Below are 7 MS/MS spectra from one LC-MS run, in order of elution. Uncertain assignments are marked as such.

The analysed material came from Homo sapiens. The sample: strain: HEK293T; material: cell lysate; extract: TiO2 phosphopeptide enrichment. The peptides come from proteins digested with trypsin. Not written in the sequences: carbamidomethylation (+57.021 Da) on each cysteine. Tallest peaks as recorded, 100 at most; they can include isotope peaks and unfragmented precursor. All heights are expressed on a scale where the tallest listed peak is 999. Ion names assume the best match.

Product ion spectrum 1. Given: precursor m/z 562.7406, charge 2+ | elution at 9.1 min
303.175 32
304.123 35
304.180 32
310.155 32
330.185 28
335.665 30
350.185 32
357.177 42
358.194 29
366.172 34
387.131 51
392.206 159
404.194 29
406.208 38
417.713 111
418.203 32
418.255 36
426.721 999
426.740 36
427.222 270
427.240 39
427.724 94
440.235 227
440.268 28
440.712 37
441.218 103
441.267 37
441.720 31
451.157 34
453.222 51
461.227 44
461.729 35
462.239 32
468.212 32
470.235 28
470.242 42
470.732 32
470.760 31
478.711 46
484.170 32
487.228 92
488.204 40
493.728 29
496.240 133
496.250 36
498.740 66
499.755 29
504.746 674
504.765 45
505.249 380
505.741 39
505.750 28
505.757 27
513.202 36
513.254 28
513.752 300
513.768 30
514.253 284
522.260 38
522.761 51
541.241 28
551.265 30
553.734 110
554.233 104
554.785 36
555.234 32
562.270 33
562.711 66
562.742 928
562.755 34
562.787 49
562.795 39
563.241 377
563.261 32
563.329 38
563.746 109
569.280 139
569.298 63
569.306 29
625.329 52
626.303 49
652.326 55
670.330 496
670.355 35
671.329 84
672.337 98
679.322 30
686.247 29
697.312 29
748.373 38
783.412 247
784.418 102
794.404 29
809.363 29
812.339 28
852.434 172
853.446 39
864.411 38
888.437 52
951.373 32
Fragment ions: y7-H3PO4(2+) at 426.721, precursor(2+) at 562.742, y5 at 670.330, precursor-H3PO4(2+) at 513.752, precursor-H3PO4(2+) iso1 at 514.253, y7-H3PO4(2+) iso1 at 427.222, y6 at 783.412, y3 at 440.235, y7-H3PO4 at 852.434, y6(2+) at 392.206, y4 at 569.280, precursor-H2O(2+) at 553.734, precursor-H2O(2+) iso1 at 554.233, y6 iso1 at 784.418, y7-H3PO4(2+) iso2 at 427.724, y5 iso1 at 671.329, y5-H2O at 652.326, b4-H3PO4 at 357.177, y2 at 303.175, y4-H2O at 551.265, y5(2+) at 335.665, y8-H3PO4(2+) at 470.235
Peptide call: SSS[Phospho]LTEHQR (firm, 98%)
Molecular formula: C41H70N15O20P
Mass error: +0.6 ppm
Share of listed intensity explained: 52%
Stretches of unproven order: S1-S3, Q8-R9

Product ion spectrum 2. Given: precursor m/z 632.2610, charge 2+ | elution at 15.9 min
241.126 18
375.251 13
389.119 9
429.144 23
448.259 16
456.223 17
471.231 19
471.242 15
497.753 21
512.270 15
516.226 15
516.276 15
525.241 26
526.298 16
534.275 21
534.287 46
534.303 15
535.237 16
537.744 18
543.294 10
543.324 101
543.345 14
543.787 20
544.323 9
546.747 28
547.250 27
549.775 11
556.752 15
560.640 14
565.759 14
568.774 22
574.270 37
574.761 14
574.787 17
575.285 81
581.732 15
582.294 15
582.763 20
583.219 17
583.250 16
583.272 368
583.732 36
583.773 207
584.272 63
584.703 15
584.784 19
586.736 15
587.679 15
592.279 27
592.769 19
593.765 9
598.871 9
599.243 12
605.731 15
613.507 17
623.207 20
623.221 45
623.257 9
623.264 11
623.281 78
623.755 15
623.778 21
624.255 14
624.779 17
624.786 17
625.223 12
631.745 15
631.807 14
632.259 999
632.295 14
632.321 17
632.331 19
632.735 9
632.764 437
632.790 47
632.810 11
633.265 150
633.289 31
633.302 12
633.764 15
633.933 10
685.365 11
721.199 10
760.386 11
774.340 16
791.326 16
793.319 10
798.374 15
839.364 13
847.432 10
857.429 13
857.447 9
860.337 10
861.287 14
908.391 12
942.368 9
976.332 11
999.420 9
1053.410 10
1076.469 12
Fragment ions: precursor(2+) at 632.259, precursor-H3PO4(2+) at 583.272, precursor-H3PO4(2+) iso1 at 583.773, y5 at 543.324, precursor-H3PO4(2+) iso2 at 584.272, b5-H3PO4 at 623.221, b2-NH3 at 241.126, b4-H3PO4 at 456.223, y5-NH3 at 526.298, y9(2+) at 581.732, precursor-NH3(2+) at 623.755, precursor-NH3(2+) iso1 at 624.255, y7 at 839.364, y8-H3PO4 at 908.391, b8 at 976.332, b5 at 721.199, precursor-H2O(2+) at 623.257, y5 iso1 at 544.323
Peptide call: TRS[Phospho]ES[Phospho]PASLR (good, 90%) / T[Phospho]RSES[Phospho]PASLR (speculative, 5%)
Molecular formula: C44H80N16O23P2
Mass error: +1.3 ppm
Share of listed intensity explained: 49%
Stretches of unproven order: R2-S3, E4-S5, P6-S8, L9-R10

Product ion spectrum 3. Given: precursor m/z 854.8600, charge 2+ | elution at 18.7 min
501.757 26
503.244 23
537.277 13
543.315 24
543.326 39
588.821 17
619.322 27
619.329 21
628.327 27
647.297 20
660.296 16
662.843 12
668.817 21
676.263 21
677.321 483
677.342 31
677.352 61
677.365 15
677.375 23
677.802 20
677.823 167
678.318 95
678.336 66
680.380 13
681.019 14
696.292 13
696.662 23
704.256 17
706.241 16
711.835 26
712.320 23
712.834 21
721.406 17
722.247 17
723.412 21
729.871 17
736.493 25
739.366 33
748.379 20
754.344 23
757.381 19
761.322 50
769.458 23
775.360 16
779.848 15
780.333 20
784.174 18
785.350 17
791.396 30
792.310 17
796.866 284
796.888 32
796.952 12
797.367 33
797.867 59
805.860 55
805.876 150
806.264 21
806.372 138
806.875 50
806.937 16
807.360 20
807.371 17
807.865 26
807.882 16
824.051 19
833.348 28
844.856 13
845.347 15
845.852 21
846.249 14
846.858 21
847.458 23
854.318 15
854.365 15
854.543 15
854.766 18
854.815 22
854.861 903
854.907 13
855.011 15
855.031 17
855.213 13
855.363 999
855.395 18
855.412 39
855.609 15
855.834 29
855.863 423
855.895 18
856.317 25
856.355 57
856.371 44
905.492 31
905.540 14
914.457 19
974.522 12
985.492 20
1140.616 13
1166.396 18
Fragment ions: precursor(2+) at 854.861, y12(2+) at 677.321, precursor-H3PO4(2+) at 805.876, precursor-H3PO4(2+) iso1 at 806.372, precursor-H3PO4(2+) iso2 at 806.875, y5 at 543.326, y8 at 905.492, y12-H3PO4(2+) at 628.327, y13-H3PO4(2+) at 711.835, precursor-H2O(2+) at 845.852, b10 at 1166.396, precursor-H3PO4(2+) iso3 at 807.371, b7-H3PO4 at 706.241, y6 at 680.380, y9-H3PO4 at 974.522
Peptide call: TSS[Phospho]PPSS[Phospho]PQHSPALR (fair, 70%) / TSS[Phospho]PPS[Phospho]SPQHSPALR (speculative, 15%)

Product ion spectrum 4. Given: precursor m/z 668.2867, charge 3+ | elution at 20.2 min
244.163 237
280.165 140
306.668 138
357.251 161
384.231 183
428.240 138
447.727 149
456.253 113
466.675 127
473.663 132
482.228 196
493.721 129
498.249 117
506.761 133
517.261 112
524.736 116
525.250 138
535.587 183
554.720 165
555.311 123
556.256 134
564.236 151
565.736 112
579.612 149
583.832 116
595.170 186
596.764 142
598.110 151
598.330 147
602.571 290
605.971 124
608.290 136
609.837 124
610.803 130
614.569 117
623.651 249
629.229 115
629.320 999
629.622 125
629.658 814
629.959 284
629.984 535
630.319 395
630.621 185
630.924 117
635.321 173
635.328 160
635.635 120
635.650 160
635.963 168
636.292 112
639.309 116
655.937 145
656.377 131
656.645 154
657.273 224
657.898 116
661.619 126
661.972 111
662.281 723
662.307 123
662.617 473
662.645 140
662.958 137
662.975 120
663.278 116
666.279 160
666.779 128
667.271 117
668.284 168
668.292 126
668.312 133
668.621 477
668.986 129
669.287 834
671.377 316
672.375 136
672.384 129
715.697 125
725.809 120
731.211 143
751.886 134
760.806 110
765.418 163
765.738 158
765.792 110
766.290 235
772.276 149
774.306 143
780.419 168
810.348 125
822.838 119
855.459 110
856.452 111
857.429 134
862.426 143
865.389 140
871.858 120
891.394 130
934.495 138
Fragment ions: precursor-H2O(3+) at 662.281, precursor-H2O(3+) iso1 at 662.617, y2 at 244.163, precursor(3+) at 668.284, precursor-H3PO4(3+) iso1 at 635.963, y7 at 780.419, b13(2+) at 774.306, y9 at 934.495, precursor-H2O(3+) iso2 at 662.958, y5 at 555.311, precursor-H3PO4(3+) at 635.635, b14(2+) at 822.838, y4 at 456.253, precursor-H3PO4(3+) iso2 at 636.292, b13-NH3(2+) at 765.792
Peptide call: QEEEDRDS[Phospho]PGPQVPDPK (good, 90%)
Molecular formula: C79H124N23O36P
Mass error: +3.3 ppm
Share of listed intensity explained: 16%
Stretches of unproven order: Q1-S8, P9-G10, P11-Q12, P16-K17

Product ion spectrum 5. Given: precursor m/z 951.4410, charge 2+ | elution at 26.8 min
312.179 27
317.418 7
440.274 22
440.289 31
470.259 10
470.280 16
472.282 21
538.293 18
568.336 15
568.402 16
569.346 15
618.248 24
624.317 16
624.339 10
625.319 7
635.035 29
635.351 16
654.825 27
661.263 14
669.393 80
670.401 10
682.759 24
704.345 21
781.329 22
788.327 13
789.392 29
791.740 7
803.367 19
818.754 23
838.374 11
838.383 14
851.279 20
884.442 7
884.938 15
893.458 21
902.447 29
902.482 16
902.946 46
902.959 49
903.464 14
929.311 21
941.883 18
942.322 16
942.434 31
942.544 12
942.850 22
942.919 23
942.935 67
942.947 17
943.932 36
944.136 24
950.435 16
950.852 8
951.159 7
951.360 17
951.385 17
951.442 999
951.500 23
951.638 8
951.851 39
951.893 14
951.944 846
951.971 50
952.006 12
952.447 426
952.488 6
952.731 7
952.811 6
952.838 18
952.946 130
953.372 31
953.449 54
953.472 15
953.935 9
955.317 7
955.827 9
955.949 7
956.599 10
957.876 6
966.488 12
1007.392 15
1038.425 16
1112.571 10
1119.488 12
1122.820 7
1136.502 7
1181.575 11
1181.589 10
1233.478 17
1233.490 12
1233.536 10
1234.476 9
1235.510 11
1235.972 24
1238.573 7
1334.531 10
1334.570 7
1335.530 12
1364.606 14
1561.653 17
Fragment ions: precursor(2+) at 951.442, b6 at 669.393, precursor-NH3(2+) at 942.935, precursor-H3PO4(2+) iso1 at 902.946, b4 at 440.289, precursor-H2O(2+) at 942.434, precursor-H3PO4(2+) at 902.447, y2 at 312.179, y13(2+) at 781.329, y13 at 1561.653, y5 at 624.317, b5 at 568.336, y8 at 1007.392, y12-H3PO4 at 1364.606, y10 at 1233.490, y11 iso1 at 1335.530, y11 at 1334.531, b6 iso1 at 670.401, y5 iso1 at 625.319
Peptide call: NILVQTPESES[Phospho]PQSHR (fair, 80%) / NILVQTPES[Phospho]ESPQSHR (speculative, 10%)

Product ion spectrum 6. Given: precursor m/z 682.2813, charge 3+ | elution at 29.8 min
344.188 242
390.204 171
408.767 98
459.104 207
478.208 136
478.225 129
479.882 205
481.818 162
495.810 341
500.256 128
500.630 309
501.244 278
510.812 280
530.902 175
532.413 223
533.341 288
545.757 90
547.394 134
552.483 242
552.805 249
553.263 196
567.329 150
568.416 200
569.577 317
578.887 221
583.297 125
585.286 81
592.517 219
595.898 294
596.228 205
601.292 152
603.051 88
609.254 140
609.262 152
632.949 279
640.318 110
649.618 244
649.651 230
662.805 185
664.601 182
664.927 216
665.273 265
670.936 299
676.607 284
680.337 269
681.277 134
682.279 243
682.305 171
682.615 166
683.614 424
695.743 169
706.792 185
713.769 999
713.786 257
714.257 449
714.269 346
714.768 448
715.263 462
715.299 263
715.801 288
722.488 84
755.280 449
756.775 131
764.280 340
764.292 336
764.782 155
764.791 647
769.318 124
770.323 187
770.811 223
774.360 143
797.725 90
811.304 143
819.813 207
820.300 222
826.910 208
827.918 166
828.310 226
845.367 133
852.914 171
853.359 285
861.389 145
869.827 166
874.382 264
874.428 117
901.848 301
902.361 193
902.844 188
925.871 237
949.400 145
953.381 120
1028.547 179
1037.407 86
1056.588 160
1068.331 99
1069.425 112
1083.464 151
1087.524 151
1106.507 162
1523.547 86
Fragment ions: y12(2+) at 713.769, y13-H2O(2+) at 755.280, y12(2+) iso2 at 714.768, y12(2+) iso1 at 714.269, y13(2+) at 764.292, y15(2+) at 901.848, y13-H3PO4(2+) iso1 at 715.801, precursor-NH3(3+) at 676.607, b4-NH3 at 501.244, y13-H3PO4(2+) at 715.299, precursor-H3PO4(3+) at 649.618, precursor(3+) at 682.279, y14(2+) at 828.310, y14-NH3(2+) at 819.813, b3 at 390.204, precursor(3+) iso1 at 682.615, b5-H2O at 601.292, y16-H2O(2+) at 949.400, y5 at 609.254, y4 at 478.208, b4-H2O at 500.256, y9-H3PO4 at 1037.407
Peptide call: ELFQTPGHTEES[Phospho]MTDDK (tentative, 55%) / ELFQTPGHT[Phospho]EESMTDDK (speculative, 30%)

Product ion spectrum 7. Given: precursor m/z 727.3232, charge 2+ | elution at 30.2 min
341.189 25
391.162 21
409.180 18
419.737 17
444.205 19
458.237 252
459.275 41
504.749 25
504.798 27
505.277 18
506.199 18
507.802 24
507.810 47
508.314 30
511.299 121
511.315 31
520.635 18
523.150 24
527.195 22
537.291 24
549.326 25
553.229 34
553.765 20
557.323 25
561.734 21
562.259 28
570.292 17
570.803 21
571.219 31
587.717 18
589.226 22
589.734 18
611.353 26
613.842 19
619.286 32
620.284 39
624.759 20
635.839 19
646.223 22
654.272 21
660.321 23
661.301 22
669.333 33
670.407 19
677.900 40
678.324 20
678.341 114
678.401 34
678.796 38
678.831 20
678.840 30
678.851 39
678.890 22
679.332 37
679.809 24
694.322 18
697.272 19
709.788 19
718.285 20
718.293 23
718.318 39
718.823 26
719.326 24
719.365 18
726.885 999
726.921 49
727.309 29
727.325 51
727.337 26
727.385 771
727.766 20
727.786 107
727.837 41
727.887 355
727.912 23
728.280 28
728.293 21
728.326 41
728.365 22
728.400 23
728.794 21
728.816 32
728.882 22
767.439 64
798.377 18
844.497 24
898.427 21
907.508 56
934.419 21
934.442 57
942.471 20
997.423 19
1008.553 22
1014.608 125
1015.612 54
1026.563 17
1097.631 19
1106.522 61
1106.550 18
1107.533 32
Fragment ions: y4 at 458.237, precursor-H3PO4(2+) at 678.341, y7 at 767.439, y10 at 1106.522, y8 at 934.442, y9-H3PO4 at 907.508, precursor(2+) at 727.325, precursor-H2O(2+) at 718.318, y10 iso1 at 1107.533, y11(2+) at 619.286, precursor-H2O(2+) iso1 at 718.823, precursor-H2O(2+) iso2 at 719.326, b6-H3PO4 at 589.226, y10-H3PO4 at 1008.553, b9-H3PO4 at 898.427, y10(2+) at 553.765, y11-H3PO4(2+) at 570.292
Peptide call: SEMTAS[Phospho]PLVGPER (firm, 99%)
Molecular formula: C57H97N16O24PS
Mass error: -0.1 ppm
Share of listed intensity explained: 17%
Stretches of unproven order: S1-E2, T4-A5, P7-V9, G10-R13